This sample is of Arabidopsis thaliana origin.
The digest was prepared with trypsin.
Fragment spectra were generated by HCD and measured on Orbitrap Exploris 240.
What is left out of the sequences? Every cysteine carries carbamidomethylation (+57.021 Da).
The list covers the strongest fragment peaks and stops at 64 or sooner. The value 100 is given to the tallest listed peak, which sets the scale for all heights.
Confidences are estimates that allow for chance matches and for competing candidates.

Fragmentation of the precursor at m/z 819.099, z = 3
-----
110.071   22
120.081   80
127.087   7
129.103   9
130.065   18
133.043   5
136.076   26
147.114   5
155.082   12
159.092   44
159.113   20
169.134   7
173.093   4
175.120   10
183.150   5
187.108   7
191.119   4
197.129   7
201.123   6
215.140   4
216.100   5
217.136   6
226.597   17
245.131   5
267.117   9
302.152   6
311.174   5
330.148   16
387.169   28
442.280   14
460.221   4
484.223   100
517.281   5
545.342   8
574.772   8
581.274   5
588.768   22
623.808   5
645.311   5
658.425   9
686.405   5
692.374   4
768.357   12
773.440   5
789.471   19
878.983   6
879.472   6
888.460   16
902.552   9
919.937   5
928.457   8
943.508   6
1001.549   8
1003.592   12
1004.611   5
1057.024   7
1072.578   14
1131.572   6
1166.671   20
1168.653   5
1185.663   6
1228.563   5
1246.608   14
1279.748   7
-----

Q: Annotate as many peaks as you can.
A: 175.12 y1, 545.34 y5, 658.43 y6, 789.47 y7, 902.55 y8, 1003.59 y9, 1166.67 y10, 1279.75 y11, 878.98 y15++, 588.77 b9++, 645.31 b10++, 768.36 b12-H2O++, 197.13 a2, 110.07 H immonium, 133.04 C(cam) immonium, 136.08 Y immonium, 159.09 W immonium

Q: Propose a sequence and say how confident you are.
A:
1. (-17.03)-QIWCKPNEHIYTIMISLLGR - 0.99

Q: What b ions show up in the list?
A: b9 and b10.

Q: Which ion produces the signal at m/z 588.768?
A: m/z 588.768 is labelled b9++, which refers to the first 9 residues (QIWCKPNEH), charge 2+.